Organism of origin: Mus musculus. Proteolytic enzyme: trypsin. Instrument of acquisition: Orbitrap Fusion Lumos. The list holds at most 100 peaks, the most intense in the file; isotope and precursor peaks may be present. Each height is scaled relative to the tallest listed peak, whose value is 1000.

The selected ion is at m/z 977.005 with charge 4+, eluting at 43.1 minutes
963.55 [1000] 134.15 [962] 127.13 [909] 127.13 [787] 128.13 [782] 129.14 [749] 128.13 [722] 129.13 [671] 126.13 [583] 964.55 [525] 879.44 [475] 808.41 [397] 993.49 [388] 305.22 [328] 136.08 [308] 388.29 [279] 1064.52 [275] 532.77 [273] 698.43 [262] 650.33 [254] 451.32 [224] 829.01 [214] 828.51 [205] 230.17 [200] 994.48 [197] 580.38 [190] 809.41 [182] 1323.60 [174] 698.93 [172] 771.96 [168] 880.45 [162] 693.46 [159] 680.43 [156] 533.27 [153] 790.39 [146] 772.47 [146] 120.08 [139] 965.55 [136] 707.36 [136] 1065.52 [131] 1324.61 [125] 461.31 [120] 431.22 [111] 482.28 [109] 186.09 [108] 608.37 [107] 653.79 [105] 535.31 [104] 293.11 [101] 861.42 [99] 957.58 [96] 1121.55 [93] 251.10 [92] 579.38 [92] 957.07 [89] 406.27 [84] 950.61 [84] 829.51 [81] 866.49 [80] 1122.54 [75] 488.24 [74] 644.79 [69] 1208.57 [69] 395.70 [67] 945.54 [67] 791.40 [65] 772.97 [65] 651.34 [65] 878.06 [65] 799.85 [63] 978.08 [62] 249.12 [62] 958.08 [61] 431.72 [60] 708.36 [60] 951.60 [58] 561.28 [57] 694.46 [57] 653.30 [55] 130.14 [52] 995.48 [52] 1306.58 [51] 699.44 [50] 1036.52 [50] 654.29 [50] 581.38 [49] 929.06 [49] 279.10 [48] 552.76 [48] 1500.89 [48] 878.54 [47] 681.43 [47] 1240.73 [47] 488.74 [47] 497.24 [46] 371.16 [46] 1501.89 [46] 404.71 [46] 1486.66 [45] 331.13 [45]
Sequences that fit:
1) [+304.2071]-TEDGTANAGSDYEFTEGTVIFK[+304.2071]PGETQK[+304.2071] 99%
PTMs: a TMTpro tag on the N-terminus, a TMTpro tag on K22 and a TMTpro tag on K28
Monoisotopic mass: 3903.9836 Da
Bond coverage: 21 of 27
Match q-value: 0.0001
Observed mass: 3903.991 Da
Peak identities: y6 963.55 | reporter ion 134.15 | reporter ion 127.13 | reporter ion 127.13 | reporter ion 128.13 | reporter ion 129.14 | reporter ion 128.13 | reporter ion 129.13 | reporter ion 126.13 | y6+i 964.55 | b6 879.44 | b5 808.41 | b7 993.49 | intact tag 305.22 | Imm-Y 136.08 | b8 1064.52 | y7(2+) 698.43 | b3 650.33 | y1 451.32 | y9(2+)+i 829.01 | y9(2+) 828.51 | b7+i 994.48 | int(FK[+304.2071]) 580.38 | b5+i 809.41 | b11 1323.60 | y7(2+)+i 698.93 | y8(2+) 771.96 | b6+i 880.45 | int(IFK[+304.2071]) 693.46 | y3 680.43 | b5-H2O 790.39 | Imm-F 120.08 | y6+2i 965.55 | b4 707.36 | b8+i 1065.52 | b11+i 1324.61 | y6(2+) 482.28 | int(AN) 186.09 | b2 535.31 | int(YE) 293.11 | b6-H2O 861.42 | b9 1121.55 | int(DY-CO) 251.10 | y2 579.38 | y12(2+) 957.07 | b1 406.27 | y9(2+)+2i 829.51 | y5 866.49 | b10 1208.57 | y6-H2O 945.54 | b3+i 651.34 | int(FT) 249.12 | b4+i 708.36 | reporter ion 130.14 | b7+2i 995.48 | b11-NH3 1306.58 | y7(2+)+2i 699.44 | a8 1036.52 | int(FK[+304.2071])+i 581.38 | int(DY) 279.10 | y3+i 681.43 | b12 1486.66 | int(AGSD) 331.13